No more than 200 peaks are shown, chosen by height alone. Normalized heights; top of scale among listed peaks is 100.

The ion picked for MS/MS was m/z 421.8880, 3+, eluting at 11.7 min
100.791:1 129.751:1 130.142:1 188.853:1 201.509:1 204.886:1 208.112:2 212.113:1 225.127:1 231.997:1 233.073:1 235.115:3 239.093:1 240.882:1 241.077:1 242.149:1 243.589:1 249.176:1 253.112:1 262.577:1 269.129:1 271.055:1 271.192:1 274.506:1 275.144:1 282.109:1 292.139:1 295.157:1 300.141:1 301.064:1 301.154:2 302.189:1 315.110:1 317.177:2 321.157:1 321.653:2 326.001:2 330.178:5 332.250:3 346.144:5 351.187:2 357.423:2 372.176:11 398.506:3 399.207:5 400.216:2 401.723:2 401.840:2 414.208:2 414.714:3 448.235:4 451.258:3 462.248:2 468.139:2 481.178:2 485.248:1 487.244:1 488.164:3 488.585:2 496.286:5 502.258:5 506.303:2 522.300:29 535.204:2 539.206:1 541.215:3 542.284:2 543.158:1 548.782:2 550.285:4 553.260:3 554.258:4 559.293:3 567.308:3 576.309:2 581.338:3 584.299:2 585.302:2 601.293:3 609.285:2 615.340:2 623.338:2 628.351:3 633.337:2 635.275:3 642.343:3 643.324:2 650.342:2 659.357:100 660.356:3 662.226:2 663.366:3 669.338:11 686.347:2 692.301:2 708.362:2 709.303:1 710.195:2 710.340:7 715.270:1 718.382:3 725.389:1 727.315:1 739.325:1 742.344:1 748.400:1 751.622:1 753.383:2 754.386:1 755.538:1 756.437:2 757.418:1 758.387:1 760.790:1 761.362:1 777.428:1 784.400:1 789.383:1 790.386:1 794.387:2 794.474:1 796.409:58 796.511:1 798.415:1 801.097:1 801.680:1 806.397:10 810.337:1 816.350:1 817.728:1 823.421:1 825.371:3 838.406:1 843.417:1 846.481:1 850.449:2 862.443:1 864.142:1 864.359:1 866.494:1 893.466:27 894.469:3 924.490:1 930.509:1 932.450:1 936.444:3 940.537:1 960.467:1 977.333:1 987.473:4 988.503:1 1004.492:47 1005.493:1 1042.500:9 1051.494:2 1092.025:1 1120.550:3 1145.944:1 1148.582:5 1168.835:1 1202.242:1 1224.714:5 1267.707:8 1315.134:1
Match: EIQPHHARLY, very high
PTMs: none; Formula: C57H86N18O15; Mass error: -7.8 ppm; Share of listed intensity explained: 54%; Backbone bonds with an ion: 6 of 9; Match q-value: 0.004; From protein: GPI ethanolamine phosphate transferase 3, catalytic subunit (PIGO, Q8TEQ8); Location: 112-121
Peak annotations: y2 295.157, y3 451.258, y4 522.300, y5 659.357, y5²⁺ 330.178, y6 796.409, y7 893.466, b6 742.344, b8²⁺ 485.248, y5-NH3 642.343, y8-NH3 1004.492, y9-NH3²⁺ 559.293, b2-H2O 225.127, int PH 235.115, int IQ 242.149, int PHH 372.176, int HHAR 502.258, y5 M+1 660.356, y7 M+1 894.469, y8-NH3 M+1 1005.493

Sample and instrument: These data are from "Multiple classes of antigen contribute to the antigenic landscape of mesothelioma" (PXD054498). Organism(s): Homo sapiens. Sample conditions: material: pleural effusion cells; clinical group: epithelioid malignant pleural mesothelioma; extract: HLA class I peptides (W6/32 immunoprecipitation). The peptides under study were measured in the absence of a protease digestion step. What were the spectra measured on? Bruker Daltonics timsTOF series.